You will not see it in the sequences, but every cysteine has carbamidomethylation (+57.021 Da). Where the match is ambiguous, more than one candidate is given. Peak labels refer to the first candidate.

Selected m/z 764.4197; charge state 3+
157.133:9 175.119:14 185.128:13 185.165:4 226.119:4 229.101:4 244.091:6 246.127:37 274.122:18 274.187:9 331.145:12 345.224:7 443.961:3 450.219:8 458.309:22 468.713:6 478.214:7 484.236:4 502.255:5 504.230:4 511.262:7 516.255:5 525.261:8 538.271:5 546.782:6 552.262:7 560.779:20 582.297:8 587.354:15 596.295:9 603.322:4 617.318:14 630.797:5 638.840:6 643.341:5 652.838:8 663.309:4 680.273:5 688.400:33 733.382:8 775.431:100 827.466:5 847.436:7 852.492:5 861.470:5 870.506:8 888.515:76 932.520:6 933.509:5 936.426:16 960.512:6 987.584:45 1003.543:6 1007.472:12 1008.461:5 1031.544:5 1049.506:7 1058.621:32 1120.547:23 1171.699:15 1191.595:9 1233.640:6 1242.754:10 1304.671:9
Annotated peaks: 175.119 -> y1, 274.187 -> y2, 345.224 -> y3, 458.309 -> y4, 587.354 -> y5, 688.400 -> y6, 775.431 -> y7, 888.515 -> y8, 987.584 -> y9, 1058.621 -> y10, 1171.699 -> y11, 1242.754 -> y12, 274.122 -> b2, 331.145 -> b3, 478.214 -> b4, 680.273 -> b6, 936.426 -> b8, 468.713 -> b8^2, 1049.506 -> b9, 525.261 -> b9^2, 1120.547 -> b10, 560.779 -> b10^2, 1233.640 -> b11, 617.318 -> b11^2, 1304.671 -> b12, 652.838 -> b12^2, 870.506 -> y8-H2O, 516.255 -> b9-H2O^2, 552.262 -> b10-NH3^2, 246.127 -> a2, 450.219 -> a4, 157.133 -> internal IA-CO, 185.128 -> internal IA
Leading candidate: CLGFSDKQIALAVLSTELAVR (99%)
Elemental formula: C101H171N27O31S
Backbone bonds with an ion: 17 of 20
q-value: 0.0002
Protein match: Multifunctional protein CAD (CAD, P27708)
Location: 868-888
Protein's organism: Homo sapiens
Order taken from the database: C1-L2, S5-D6, K7-Q8

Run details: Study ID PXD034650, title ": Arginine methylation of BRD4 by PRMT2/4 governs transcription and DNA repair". Sample origin: Homo sapiens. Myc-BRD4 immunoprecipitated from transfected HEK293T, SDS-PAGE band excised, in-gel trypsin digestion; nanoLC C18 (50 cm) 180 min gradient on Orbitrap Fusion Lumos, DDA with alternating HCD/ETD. Recorded for this sample: strain: HEK293T; material: Myc-BRD4 immunoprecipitate gel band; genotype: overexpression of Myc-BRD4. enzyme=trypsin. Fragmentation: HCD; instrument: Orbitrap Fusion Lumos.